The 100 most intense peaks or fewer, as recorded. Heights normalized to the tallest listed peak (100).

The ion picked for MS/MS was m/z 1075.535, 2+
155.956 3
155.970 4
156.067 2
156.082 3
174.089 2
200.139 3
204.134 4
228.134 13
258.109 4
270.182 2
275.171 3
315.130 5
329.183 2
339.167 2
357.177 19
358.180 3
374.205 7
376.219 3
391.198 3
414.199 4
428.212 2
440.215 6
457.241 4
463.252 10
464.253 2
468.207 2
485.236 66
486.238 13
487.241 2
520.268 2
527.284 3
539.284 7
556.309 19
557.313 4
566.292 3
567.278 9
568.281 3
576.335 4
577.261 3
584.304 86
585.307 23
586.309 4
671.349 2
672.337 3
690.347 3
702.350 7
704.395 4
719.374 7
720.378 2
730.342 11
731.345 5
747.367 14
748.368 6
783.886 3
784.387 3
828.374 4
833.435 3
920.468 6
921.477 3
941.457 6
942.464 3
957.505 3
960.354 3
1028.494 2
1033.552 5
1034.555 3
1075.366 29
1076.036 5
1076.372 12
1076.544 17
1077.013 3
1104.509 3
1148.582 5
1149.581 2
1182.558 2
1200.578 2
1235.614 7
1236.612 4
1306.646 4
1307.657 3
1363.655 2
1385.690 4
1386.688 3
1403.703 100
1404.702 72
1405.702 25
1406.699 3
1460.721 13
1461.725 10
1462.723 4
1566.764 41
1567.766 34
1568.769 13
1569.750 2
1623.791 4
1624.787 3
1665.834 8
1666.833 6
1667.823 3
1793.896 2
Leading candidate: [Carbamidomethyl]-LGEQVYPASDLSEQISTAGK
Confidence in the match: toss-up, 60%
Assigned peaks: y2 = 204.134 | y3 = 275.171 | y4 = 376.219 | y5 = 463.252 | y6 = 576.335 | y7 = 704.395 | y8 = 833.435 | y9 = 920.468 | y10 = 1033.552 | y11 = 1148.582 | y12 = 1235.614 | y13 = 1306.646 | y14 = 1403.703 | y14^2 = 702.350 | y15 = 1566.764 | y15^2 = 783.886 | y16 = 1665.834 | y17 = 1793.896 | b2 = 228.134 | b3 = 357.177 | b4 = 485.236 | b5 = 584.304 | b6 = 747.367 | y14-H2O = 1385.690 | b3-H2O = 339.167 | b4-NH3 = 468.207 | b5-H2O = 566.292 | b5-NH3 = 567.278 | b6-NH3 = 730.342 | a2 = 200.139 | a3 = 329.183 | a4 = 457.241 | a5 = 556.309 | a6 = 719.374 | internal-EQ = 258.109 | internal-GEQ = 315.130 | internal-QVY = 391.198 | internal-GEQV = 414.199 | b3 isotope = 358.180 | y5 isotope = 464.253 | b4 isotope = 486.238 | b4 2nd isotope = 487.241 | a5 isotope = 557.313 | b5-NH3 isotope = 568.281 | b5 isotope = 585.307 | b5 2nd isotope = 586.309 | a6 isotope = 720.378 | b6-NH3 isotope = 731.345 | b6 isotope = 748.368 | y15^2 isotope = 784.387 | y9 isotope = 921.477 | y10 isotope = 1034.555 | y11 isotope = 1149.581 | y12 isotope = 1236.612 | y13 isotope = 1307.657 | y14-H2O isotope = 1386.688 | y14 isotope = 1404.702 | y14 2nd isotope = 1405.702 | y14 3rd isotope = 1406.699 | y15 isotope = 1567.766 | y15 2nd isotope = 1568.769 | y16 isotope = 1666.833 | y16 2nd isotope = 1667.823

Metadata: The sample: organism: Synechococcus; treatment: cyanophage infection. Protein digestion was performed with trypsin. Acquired on Q Exactive with HCD.